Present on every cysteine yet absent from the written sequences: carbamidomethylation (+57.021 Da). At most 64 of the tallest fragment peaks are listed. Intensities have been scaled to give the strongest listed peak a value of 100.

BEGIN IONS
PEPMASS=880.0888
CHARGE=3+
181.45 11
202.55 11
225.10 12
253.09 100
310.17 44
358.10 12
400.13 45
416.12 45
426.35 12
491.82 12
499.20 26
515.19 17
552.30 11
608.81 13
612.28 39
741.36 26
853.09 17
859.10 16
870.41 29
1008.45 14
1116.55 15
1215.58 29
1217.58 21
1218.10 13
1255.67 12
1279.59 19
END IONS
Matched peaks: 310.17 -> y2 +YK; 552.30 -> y4 +EL; 1008.45 -> y8; 1279.59 -> y11 +GIT; 253.09 -> b2 +DH; 416.12 -> b3 +M(diox); 515.19 -> b4 +V; 741.36 -> b6 +LL; 870.41 -> b7 +E; 1116.55 -> b9 +FV; 1217.58 -> b10 +T; 225.10 -> a2
Call: DHM(diox)VLLEFVTAAGITHGM(ox)DELYK, 90%
Precursor error: -0.3 ppm
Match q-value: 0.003
Protein match: Green fluorescent protein (GFP, P42212)
Taxon: Aequorea victoria
Precursor neutral mass: 2637.245 Da
Residues whose order the peaks leave open: D1-H2, F8-V9, G13-T15, H16-D19, E20-L21, Y22-K23

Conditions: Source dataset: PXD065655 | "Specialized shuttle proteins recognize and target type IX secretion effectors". The biological source of the sample is Flavobacterium johnsoniae. Proteolytic enzyme: trypsin. The instrument was Q Exactive Plus. The peak lists were processed by MaxQuant, which moves fragments of known charge to their 1+ m/z.